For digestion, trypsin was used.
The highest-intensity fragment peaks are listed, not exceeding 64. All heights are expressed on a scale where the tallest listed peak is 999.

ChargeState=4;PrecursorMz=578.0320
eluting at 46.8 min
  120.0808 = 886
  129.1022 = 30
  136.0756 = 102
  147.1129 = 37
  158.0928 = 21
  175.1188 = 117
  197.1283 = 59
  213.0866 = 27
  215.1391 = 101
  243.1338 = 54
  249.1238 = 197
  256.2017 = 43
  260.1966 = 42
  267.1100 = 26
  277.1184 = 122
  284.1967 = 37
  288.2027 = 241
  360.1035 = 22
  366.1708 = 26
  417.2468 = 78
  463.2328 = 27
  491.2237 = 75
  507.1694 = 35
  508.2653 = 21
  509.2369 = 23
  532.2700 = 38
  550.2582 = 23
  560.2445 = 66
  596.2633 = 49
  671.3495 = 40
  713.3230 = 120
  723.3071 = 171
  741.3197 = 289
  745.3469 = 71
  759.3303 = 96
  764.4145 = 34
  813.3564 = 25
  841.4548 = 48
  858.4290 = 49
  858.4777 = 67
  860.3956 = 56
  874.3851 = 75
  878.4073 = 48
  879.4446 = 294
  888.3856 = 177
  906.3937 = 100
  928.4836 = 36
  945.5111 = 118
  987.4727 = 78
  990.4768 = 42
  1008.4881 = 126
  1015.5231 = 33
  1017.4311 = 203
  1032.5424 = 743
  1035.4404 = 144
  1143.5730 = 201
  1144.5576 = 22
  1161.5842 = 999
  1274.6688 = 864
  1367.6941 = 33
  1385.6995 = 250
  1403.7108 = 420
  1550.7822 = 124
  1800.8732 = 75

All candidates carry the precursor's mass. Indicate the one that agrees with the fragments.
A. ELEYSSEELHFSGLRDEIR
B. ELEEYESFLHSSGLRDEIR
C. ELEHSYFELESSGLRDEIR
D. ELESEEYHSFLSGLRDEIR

C. The b and y ions that match come to 7 for A, 8 for B, 18 for C and 8 for D.

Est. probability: 99%
Peak identities: 120.08 -> immonium F, 136.08 -> immonium Y, 158.09 -> y1-NH3, 175.12 -> y1, 215.14 -> a2, 243.13 -> b2, 249.12 -> internal-FE-CO, 267.11 -> internal-EH, 277.12 -> internal-FE, 288.20 -> y2, 417.25 -> y3, 491.22 -> b4-H2O, 508.27 -> y9-NH3 2+, 509.24 -> b4, 532.27 -> y4, 596.26 -> b5, 671.35 -> y5-NH3, 741.32 -> b6-H2O, 759.33 -> b6, 841.45 -> y7-NH3, 858.48 -> y7, 878.41 -> a7, 888.39 -> b7-H2O, 906.39 -> b7, 928.48 -> y8-NH3, 945.51 -> y8, 1015.52 -> y9-NH3, 1017.43 -> b8-H2O, 1032.54 -> y9, 1035.44 -> b8, 1143.57 -> y10-H2O, 1144.56 -> y10-NH3, 1161.58 -> y10, 1274.67 -> y11, 1385.70 -> y12-H2O, 1403.71 -> y12, 1550.78 -> y13, 1800.87 -> y15